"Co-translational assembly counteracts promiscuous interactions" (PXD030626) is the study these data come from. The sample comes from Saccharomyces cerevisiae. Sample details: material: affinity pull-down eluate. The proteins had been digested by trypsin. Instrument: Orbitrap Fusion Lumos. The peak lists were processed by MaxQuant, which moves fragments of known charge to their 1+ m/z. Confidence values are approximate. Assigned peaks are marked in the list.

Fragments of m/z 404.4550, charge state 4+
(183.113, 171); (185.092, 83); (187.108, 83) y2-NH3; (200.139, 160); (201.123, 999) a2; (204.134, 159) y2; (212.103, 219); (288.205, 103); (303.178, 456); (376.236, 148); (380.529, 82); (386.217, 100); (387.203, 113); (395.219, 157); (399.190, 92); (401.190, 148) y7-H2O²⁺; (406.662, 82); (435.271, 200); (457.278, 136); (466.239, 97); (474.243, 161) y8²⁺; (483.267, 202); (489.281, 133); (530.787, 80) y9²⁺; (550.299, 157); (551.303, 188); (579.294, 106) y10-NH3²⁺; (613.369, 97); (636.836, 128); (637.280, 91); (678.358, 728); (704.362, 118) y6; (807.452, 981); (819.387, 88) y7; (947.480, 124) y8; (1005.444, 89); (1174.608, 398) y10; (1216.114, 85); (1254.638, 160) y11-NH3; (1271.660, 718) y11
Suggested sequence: DLDPNIKDKENEGK
Estimated confidence: 99%
Modifications: none | Molecular formula: C67H111N19O27 | Precursor mass error: +0.8 ppm | Matched intensity: 39% | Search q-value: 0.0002 | Taxon: Saccharomyces cerevisiae